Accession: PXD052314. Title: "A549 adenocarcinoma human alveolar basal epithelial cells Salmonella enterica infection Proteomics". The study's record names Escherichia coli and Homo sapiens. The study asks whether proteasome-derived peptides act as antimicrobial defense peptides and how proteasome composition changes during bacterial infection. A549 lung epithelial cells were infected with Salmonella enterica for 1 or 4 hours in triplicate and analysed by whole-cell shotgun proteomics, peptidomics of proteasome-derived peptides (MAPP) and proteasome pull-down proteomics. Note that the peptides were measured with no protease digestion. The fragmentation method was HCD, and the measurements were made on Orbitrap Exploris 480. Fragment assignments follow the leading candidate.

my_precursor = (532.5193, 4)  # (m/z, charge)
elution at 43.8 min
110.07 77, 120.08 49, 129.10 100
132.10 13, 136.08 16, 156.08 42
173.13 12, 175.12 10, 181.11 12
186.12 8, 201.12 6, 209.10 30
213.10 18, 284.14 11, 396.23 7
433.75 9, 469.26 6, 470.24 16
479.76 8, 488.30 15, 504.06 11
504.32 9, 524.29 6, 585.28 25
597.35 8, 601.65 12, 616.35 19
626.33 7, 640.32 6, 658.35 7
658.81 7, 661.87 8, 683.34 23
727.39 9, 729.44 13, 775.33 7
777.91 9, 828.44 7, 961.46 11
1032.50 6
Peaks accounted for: y1 +H = 156.08, y2 +G = 213.10, y3 +A = 284.14, y5 +SV = 470.24, y7 +GV = 626.33, y8 +G = 683.34, y10^2 +FK = 479.76, y18^3 = 640.32, b2 +HA = 209.10, b4 +LF = 469.26, b10^2 = 585.28, b11^2 +F = 658.81, a2 = 181.11, internal KG = 186.12, Imm-H = 110.07, Imm-F = 120.08
Peptide: HALFMSRNPDFKGGVSVAGH (confidence 99%)
Calculated monoisotopic mass: 2126.0480 Da; From protein: SEC23-interacting protein (SEC23IP, Q9Y6Y8); Taxon: Homo sapiens; Observed mass: 2126.048 Da